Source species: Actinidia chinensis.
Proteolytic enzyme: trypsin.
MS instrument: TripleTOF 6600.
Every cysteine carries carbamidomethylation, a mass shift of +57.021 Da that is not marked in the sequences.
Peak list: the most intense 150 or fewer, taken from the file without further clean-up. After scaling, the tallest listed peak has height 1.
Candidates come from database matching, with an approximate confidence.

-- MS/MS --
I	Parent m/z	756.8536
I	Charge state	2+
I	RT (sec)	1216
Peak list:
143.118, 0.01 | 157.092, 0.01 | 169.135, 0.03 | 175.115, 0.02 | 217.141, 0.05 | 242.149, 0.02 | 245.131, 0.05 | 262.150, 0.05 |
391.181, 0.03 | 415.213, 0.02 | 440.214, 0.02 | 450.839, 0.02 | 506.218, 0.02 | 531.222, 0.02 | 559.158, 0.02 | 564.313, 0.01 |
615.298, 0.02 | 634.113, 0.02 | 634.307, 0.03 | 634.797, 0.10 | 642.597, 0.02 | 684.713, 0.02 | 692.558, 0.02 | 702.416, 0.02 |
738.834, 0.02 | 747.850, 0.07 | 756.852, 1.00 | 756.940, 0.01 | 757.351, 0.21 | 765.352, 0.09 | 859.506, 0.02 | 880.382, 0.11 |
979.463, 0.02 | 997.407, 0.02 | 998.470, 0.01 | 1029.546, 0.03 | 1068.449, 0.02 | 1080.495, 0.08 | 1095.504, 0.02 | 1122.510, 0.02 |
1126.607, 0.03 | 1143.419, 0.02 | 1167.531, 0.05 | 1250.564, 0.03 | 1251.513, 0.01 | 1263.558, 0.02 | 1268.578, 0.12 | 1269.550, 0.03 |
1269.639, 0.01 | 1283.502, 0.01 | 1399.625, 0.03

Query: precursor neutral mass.
1511.693 Da, where the mass equals 2 times (m/z − 1.00728).

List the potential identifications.
- IMTSTVDMKDESR, confident

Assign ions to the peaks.
756.852 (p++) | 757.351 (p++ isotope) | 1268.578 (y11) | 880.382 (y7) | 634.797 (y11++) | 765.352 (y6) | 1080.495 (y9) | 747.850 (p-H2O++) | 245.131 (b2) | 262.150 (y2) | 1167.531 (y10) | 1250.564 (y11-H2O) | 634.307 (y5) | 1399.625 (y12) | 506.218 (y4) | 979.463 (y8) | 1122.510 (b10)

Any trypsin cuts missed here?
After K9; 1 in total.

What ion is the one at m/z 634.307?
The ion at m/z 634.307 is y5, corresponding to the last 5 residues (KDESR), charge 1+.

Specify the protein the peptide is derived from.
DNA/RNA-binding protein Alba-like protein (CEY00_Acc12557, A0A2R6QZP9), residues 78 to 90; it is shared, with other genes numbering 3.